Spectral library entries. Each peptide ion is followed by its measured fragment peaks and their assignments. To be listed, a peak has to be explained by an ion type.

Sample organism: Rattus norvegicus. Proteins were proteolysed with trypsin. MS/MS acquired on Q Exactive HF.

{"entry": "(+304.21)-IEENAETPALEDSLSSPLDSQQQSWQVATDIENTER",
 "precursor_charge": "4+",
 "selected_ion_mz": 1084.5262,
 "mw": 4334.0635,
 "mass_to_charge": [141.102, 169.097, 175.119, 270.144, 282.181, 305.214, 411.223, 418.298, 519.252, 526.251, 648.294, 676.383, 761.379, 790.426, 861.462, 876.404, 977.452, 990.506, 1048.489, 1073.540, 1091.553, 1147.558, 1170.597, 1257.600, 1259.641, 1275.616, 1461.700, 1548.727],
 "y": [7, 14, 8, 7, 7, 7, 13, 9, 8, 13, 14, 6, 17, 17, 31, 17, 29, 58, 52, 25, 100, 33, 7, 7, 22, 21, 12, 18],
 "ann": ["internal-PA-CO", "internal-PA", "y(1)", "internal-TPA", "internal-PAL", "tag ion", "internal-PALE", "b(1)", "y(4)", "internal-PALED", "y(5)", "b(3)", "y(6)", "b(4)", "b(5)", "y(7)", "y(8)", "b(6)", "y(9)", "b(7)-H2O", "b(7)", "y(10)", "b(8)-H2O", "y(11)-H2O", "b(9)", "y(11)", "y(12)", "y(13)"]}
Confidence: 99%

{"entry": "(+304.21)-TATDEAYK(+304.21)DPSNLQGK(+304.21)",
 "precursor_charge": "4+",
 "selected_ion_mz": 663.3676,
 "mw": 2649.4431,
 "mass_to_charge": [136.076, 245.077, 299.135, 305.214, 406.262, 412.219, 451.320, 508.341, 548.337, 578.347, 618.390, 619.374, 636.400, 693.374, 711.400, 749.485, 782.437, 822.416, 893.454, 1460.826, 1488.820, 1585.834, 1603.846, 1787.919, 1901.973, 2015.059],
 "y": [27, 6, 7, 18, 7, 10, 23, 85, 20, 12, 11, 23, 37, 35, 19, 8, 7, 25, 25, 9, 46, 10, 100, 13, 20, 8],
 "ann": ["imm(Y)", "internal-DE", "internal-PSN", "tag ion", "b(1)", "internal-PSNL", "y(1)", "y(2)", "internal-K(+304.21)D", "b(3)", "y(3)-H2O", "y(3)-NH3", "y(3)", "b(4)", "internal-YK(+304.21)D", "y(4)", "internal-AYK(+304.21)D", "b(5)", "b(6)", "a(8)", "b(8)", "b(9)-H2O", "b(9)", "b(11)", "b(12)", "b(13)"]}
Confidence: 99%

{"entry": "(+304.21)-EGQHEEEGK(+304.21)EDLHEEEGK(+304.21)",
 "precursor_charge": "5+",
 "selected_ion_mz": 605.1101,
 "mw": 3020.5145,
 "mass_to_charge": [110.071, 251.151, 267.109, 305.215, 434.258, 451.320, 491.279, 508.342, 587.968, 591.343, 619.337, 637.384, 728.401, 734.399, 748.418, 756.395, 766.426, 885.439, 895.471, 1014.479, 1632.849, 1858.904, 1876.917, 1990.002],
 "y": [100, 4, 4, 12, 7, 13, 4, 12, 3, 8, 27, 6, 10, 5, 3, 11, 7, 9, 8, 6, 4, 5, 19, 3],
 "ann": ["imm(H)", "internal-LH", "internal-HE", "tag ion", "b(1)", "y(1)", "b(2)", "y(2)", "b(10)^3+", "a(3)", "b(3)", "y(3)", "a(4)", "internal-GK(+304.21)ED", "y(4)-H2O", "b(4)", "y(4)", "b(5)", "y(5)", "b(6)", "b(9)", "b(11)-H2O", "b(11)", "b(12)"]}
Confidence: 99%

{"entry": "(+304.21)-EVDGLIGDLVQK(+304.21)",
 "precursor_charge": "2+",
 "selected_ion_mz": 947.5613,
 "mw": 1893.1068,
 "mass_to_charge": [305.215, 434.257, 451.320, 533.326, 562.351, 579.379, 648.353, 678.447, 705.374, 790.464, 791.531, 818.458, 906.558, 931.542, 963.580, 988.564, 1076.664, 1103.591, 1216.675, 1246.770, 1315.744, 1361.797, 1443.804, 1460.868],
 "y": [40, 65, 83, 24, 15, 64, 85, 38, 38, 34, 56, 100, 16, 72, 78, 14, 37, 97, 50, 54, 45, 19, 19, 13],
 "ann": ["tag ion", "b(1)", "y(1)", "b(2)", "y(2)-NH3", "y(2)", "b(3)", "y(3)", "b(4)", "a(5)", "y(4)", "b(5)", "y(5)", "b(6)", "y(6)", "b(7)", "y(7)", "b(8)", "b(9)", "y(9)", "b(10)", "y(10)", "b(11)", "y(11)"]}
Confidence: 99%

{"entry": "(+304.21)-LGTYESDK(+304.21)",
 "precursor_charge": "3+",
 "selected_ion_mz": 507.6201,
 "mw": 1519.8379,
 "mass_to_charge": [136.076, 293.113, 305.215, 390.304, 418.299, 451.320, 475.320, 548.373, 558.357, 566.347, 576.368, 653.380, 711.436, 721.422, 739.432, 764.412, 782.422, 868.474],
 "y": [100, 5, 20, 5, 16, 65, 22, 15, 29, 28, 72, 39, 13, 10, 30, 9, 8, 8],
 "ann": ["imm(Y)", "internal-YE", "tag ion", "a(1)", "b(1)", "y(1)", "b(2)", "a(3)", "b(3)-H2O", "y(2)", "b(3)", "y(3)", "a(4)", "b(4)-H2O", "b(4)", "y(4)-H2O", "y(4)", "b(5)"]}
Confidence: 99%